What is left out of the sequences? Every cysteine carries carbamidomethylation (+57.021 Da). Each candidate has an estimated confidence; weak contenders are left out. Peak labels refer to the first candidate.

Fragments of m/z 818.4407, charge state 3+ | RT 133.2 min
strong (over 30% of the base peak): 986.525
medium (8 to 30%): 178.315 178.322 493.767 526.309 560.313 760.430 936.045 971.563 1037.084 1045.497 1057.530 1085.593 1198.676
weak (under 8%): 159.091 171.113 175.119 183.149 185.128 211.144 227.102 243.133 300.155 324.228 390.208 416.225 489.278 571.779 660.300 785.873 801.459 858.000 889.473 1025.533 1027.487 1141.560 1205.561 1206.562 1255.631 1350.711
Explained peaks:
175.119 → y1
390.208 → y3
489.278 → y4
560.313 → y5
760.430 → y7
889.473 → y8
986.525 → y9
493.767 → y9^2+
1085.593 → y10
1198.676 → y11
185.128 → b2
660.300 → b7
1045.497 → b11
1255.631 → b13
1027.487 → b11-H2O
1350.711 → b14-H2O
171.113 → int(GL)
183.149 → int(PL-CO)
211.144 → int(PL)
227.102 → int(PE)
300.155 → int(EGL)
324.228 → int(PLL)
Candidate: IAMASEGLSGQPLLVPESLAVSQR
Probability correct: 0.75
Close rivals: IAMASEGLSGQPLLVPESIAVSQR, probability 0.25
I/L variants: identical fragment masses.
Observed mass: 2452.300 Da

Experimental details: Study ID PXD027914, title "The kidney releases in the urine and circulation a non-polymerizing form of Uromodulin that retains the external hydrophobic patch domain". Sample details: organism: Homo sapiens; method: Orbitrap Fusion Lumos, trypsin digest, EThcD. Proteins were subjected to digestion with trypsin. The fragments were produced by HCD.